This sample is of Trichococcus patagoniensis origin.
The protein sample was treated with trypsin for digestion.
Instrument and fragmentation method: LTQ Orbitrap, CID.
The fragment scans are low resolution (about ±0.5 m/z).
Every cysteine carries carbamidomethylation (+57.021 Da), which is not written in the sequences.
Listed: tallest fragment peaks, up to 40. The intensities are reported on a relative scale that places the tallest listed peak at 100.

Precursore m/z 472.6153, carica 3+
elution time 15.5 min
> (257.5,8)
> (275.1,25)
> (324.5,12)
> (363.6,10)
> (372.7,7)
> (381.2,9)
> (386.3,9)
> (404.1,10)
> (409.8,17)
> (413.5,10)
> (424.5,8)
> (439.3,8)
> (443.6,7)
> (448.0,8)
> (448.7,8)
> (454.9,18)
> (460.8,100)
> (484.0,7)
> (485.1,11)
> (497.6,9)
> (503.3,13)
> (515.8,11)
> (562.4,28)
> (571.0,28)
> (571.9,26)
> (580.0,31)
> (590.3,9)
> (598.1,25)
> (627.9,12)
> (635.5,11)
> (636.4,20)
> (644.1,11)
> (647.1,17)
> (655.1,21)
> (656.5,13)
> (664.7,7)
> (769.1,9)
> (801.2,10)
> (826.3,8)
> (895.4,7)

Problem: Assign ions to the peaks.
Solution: {"275.1": "y_2 +KK", "404.1": "y_3 +E", "503.3": "y_4 +V", "590.3": "y_5 +S", "647.1": "y_6 +G", "381.2": "y_7++ +N", "409.8": "y_8++ +G", "515.8": "y_10++ +VL", "580.0": "y_11++ +K", "636.4": "y_12++ +I", "664.7": "y_13++ +G", "443.6": "y_13+++", "485.1": "b_5", "598.1": "b_6 +L", "655.1": "b_7 +G", "826.3": "b_9 +NG", "413.5": "b_9++", "635.5": "b_13++", "895.4": "b_10-H2O", "448.0": "b_10-H2O++", "497.6": "b_11-H2O++"}

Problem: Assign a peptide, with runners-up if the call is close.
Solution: SGIKVLGNGSVEKK [confident]

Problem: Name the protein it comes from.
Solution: Large ribosomal subunit protein uL15 (rplO, A0A2T5IP64), residues 107 to 120.

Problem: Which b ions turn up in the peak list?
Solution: b5, b6, b7, b9 and b13.

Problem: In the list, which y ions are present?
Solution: y2, y3, y4, y5, y6, y7, y8, y10, y11, y12 and y13.